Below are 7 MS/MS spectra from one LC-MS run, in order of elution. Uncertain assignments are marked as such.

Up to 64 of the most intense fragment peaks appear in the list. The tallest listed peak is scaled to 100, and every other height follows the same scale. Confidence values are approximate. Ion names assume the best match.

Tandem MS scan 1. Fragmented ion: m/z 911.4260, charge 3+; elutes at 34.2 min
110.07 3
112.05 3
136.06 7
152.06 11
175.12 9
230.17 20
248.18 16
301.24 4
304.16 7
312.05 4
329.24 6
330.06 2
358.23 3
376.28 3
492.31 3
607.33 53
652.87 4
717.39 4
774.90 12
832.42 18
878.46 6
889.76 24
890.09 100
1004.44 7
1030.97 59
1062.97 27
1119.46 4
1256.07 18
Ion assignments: 175.12 y1 | 304.16 y2 | 1062.97 y15++ | 329.24 b1 | 492.31 b2 | 607.33 b3 | 652.87 b7++ | 717.39 b8++ | 774.90 b9++ | 832.42 b10++ | 1004.44 y8-CH4SO | 1119.46 y9-CH4SO | 1030.97 y15-CH4SO++ | 301.24 a1 | 889.76 precursor-CH4SO+++ | 230.17 cleaved tag | 890.09 precursor-CH4SO+++ iso1
Possible peptides: {"(tmt)-VYDPK(tmt)NEEDDM(ox)VEMEEER selected as M+1": "toss-up", "(tmt)-VYDPK(tmt)NEEDDMVEM(ox)EEER selected as M+1": "toss-up"}
The peaks do not settle the modification site.
Organism: Homo sapiens

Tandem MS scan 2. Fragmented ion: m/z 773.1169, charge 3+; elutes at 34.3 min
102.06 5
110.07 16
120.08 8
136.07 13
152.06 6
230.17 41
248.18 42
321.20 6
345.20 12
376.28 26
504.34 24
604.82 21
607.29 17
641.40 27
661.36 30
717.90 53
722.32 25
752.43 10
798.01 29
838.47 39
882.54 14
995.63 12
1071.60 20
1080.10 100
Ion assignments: 376.28 y1 | 504.34 y2 | 641.40 y3 | 321.20 y3++ | 882.54 y5 | 995.63 y6 | 798.01 y9++ | 345.20 b1 | 607.29 b3 | 722.32 b4 | 604.82 b6++ | 661.36 b7++ | 717.90 b8++ | 838.47 b10++ | 752.43 y4-NH3 | 102.06 imm E | 110.07 imm H | 230.17 cleaved tag
Possible peptides: {"(tmt)-DFDDEK(tmt)ILIQHQK(tmt) selected as M+1": "near certain"}
Modifications: a TMT 6/10/11-plex tag on the N-terminus, a TMT 6/10/11-plex tag on K6 and a TMT 6/10/11-plex tag on K13
Intensity explained: 68%
Cleavages seen: 9 of 12
Organism: Homo sapiens
Order not shown by the fragments: F2-D3, E5-K6, I9-Q10

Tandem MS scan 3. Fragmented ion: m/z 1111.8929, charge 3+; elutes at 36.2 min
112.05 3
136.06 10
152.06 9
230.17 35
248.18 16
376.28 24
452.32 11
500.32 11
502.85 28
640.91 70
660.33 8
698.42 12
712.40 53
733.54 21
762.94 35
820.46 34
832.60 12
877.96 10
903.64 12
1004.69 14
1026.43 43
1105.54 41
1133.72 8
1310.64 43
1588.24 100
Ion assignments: 376.28 y1 | 733.54 y2 | 832.60 y3 | 903.64 y4 | 452.32 y4++ | 1004.69 y5 | 502.85 y5++ | 640.91 y7++ | 698.42 y8++ | 762.94 y9++ | 820.46 y10++ | 1310.64 y18++ | 500.32 b2 | 712.40 b4 | 660.33 b9++ | 1026.43 b15++ | 230.17 cleaved tag
Possible peptides: {"(tmt)-NRPDYVSEEEEDDEDFETAVK(tmt)K(tmt) selected as M+2": "near certain"}
Modifications: a TMT 6/10/11-plex tag on the N-terminus, a TMT 6/10/11-plex tag on K21 and a TMT 6/10/11-plex tag on K22
Intensity explained: 70%
Cleavages seen: 12 of 21
Organism: Homo sapiens
Order not shown by the fragments: N1-R2, P3-D4, Y5-E9, E10-D12, F16-E17

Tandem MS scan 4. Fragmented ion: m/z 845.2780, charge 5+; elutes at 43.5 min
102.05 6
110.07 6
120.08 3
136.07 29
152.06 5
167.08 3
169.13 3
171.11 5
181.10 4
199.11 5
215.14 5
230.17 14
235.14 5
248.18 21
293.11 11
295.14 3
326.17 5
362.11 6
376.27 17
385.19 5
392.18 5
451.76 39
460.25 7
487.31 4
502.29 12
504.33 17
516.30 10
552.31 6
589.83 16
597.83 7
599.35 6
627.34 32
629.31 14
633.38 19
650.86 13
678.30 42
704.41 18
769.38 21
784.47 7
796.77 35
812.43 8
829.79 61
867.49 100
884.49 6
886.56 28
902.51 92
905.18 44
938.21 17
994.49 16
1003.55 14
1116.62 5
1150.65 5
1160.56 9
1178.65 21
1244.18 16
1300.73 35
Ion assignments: 376.27 y1 | 504.33 y2 | 633.38 y3 | 704.41 y4 | 902.51 y6 | 451.76 y6++ | 1003.55 y7 | 502.29 y7++ | 1116.62 y8 | 867.49 y13++ | 886.56 b7++ | 796.77 b13+++ | 1244.18 b14++ | 829.79 b14+++ | 1300.73 b15++ | 905.18 b16+++ | 938.21 b17+++ | 487.31 y2-NH3 | 884.49 y6-H2O | 171.11 int TP-CO | 181.10 int TP-H2O | 199.11 int TP | 215.14 int LT | 293.11 int YE | 392.18 int VYE | 102.05 imm E | 136.07 imm Y | 230.17 cleaved tag
Possible peptides: {"(tmt)-EK(tmt)K(tmt)K(tmt)PEDSPSDDDVLIVYELTPTAEQK(tmt) selected as M+2": "near certain"}
Modifications: a TMT 6/10/11-plex tag on the N-terminus, a TMT 6/10/11-plex tag on K2, a TMT 6/10/11-plex tag on K3, a TMT 6/10/11-plex tag on K4 and a TMT 6/10/11-plex tag on K27
Intensity explained: 69%
Cleavages seen: 13 of 26
Organism: Homo sapiens
Order not shown by the fragments: E1-D7, S8-D13, Y18-E19, P22-T23

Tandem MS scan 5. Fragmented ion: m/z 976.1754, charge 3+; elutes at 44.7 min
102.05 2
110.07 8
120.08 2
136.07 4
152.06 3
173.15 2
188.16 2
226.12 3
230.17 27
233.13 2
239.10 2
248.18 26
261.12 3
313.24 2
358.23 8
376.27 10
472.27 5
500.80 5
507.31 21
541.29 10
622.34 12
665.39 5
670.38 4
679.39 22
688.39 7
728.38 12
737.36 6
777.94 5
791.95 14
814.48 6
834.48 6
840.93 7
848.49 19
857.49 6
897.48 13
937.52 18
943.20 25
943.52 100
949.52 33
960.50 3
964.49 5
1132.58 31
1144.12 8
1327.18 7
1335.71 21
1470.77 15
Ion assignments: 376.27 y1 | 507.31 y2 | 622.34 y3 | 737.36 y4 | 964.49 y6 | 1132.58 y8 | 1470.77 y12 | 1144.12 y18++ | 358.23 b1 | 472.27 b2 | 728.38 b9++ | 840.93 b12++ | 897.48 b13++ | 541.29 b3-H3PO4 | 679.39 b9-H3PO4++ | 791.95 b12-H3PO4++ | 848.49 b13-H3PO4++ | 226.12 int PGA | 230.17 cleaved tag
Possible peptides: {"(tmt)-QNS(ph)TSLTGK(tmt)PGALPANLDDMK(tmt) selected as M+1": "very likely", "(tmt)-QNSTS(ph)LTGK(tmt)PGALPANLDDMK(tmt) selected as M+1": "long shot"}
The peaks do not settle the modification site.
Modifications: a TMT 6/10/11-plex tag on the N-terminus, phosphorylation on S3, a TMT 6/10/11-plex tag on K9 and a TMT 6/10/11-plex tag on K21
Intensity explained: 44%
Cleavages seen: 11 of 20
Organism: Homo sapiens
Order not shown by the fragments: T4-K9, P10-A12, P14-A15, N16-L17

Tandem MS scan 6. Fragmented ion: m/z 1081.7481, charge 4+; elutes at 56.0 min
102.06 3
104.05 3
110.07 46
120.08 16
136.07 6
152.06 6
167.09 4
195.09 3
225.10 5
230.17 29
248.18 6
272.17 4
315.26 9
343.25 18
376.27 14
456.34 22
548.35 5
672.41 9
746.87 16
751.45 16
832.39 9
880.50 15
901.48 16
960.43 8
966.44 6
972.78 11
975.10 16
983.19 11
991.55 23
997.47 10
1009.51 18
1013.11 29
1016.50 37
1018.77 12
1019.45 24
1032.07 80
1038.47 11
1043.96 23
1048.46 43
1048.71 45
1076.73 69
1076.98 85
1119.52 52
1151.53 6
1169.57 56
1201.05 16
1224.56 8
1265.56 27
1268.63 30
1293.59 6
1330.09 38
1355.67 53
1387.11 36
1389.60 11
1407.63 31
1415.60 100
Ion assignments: 751.45 y4 | 880.50 y5 | 972.78 y22+++ | 343.25 b1 | 456.34 b2 | 672.41 b4 | 901.48 b6 | 1016.50 b7 | 1407.63 b10 | 1119.52 b17++ | 1201.05 b18++ | 1265.56 b19++ | 1330.09 b20++ | 1387.11 b21++ | 1415.60 b22++ | 1018.77 b24+++ | 315.26 a1 | 1076.98 precursor-H2O++++ | 167.09 int GH-CO | 195.09 int GH | 225.10 int HS | 102.06 imm E | 104.05 imm M | 110.07 imm H | 120.08 imm F | 136.07 imm Y | 230.17 cleaved tag
Possible peptides: {"[+229.1629]-LISENDDFEDMVVTREDYEENGHSVC[+58.0055]EEK[+229.1629]FDI selected as M+1": "likely", "[+229.1629]-LISENDDFEDMVVTREDYEEN[+0.9840]GHSVC[+58.0055]EEK[+229.1629]FDI": "long shot"}
The extra dalton could be deamidation or an isotope peak.
Organism: Homo sapiens

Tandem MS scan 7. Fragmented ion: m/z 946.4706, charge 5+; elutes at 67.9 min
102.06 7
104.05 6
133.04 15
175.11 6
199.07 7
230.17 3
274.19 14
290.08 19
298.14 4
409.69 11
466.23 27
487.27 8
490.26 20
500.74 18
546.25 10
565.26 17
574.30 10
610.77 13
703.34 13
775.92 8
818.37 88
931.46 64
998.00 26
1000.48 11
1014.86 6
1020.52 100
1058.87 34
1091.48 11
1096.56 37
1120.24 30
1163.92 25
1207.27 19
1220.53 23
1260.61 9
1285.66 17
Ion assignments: 274.19 y2 | 490.26 y4 | 775.92 y12++ | 998.00 y16++ | 1020.52 y25+++ | 1058.87 y26+++ | 1096.56 y27+++ | 1120.24 y28+++ | 487.27 b3 | 574.30 b4 | 703.34 b5 | 818.37 b6 | 931.46 b7 | 102.06 imm E | 104.05 imm M | 230.17 cleaved tag
Possible peptides: {"[+229.1629]-GEASEDLC[+58.0055]EM[+15.9949]ALDPELLLLRDDGEEEFAGAK[+229.1629]LEDSEVR selected as M+2": "very likely"}
Organism: Homo sapiens

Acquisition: Taxonomy: Homo sapiens. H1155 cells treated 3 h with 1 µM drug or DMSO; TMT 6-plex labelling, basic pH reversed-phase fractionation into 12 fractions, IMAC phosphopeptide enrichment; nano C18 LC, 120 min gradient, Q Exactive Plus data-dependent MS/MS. Sample conditions: strain: NCI-H1155; material: cells; health: lung cancer cell line; dose: 1 µM; time: 3 h; extract: IMAC phosphopeptide enrichment; tmt channels: DMSO vehicle, foretinib, cabozantinib (duplicates each). The protein sample was treated with trypsin for digestion.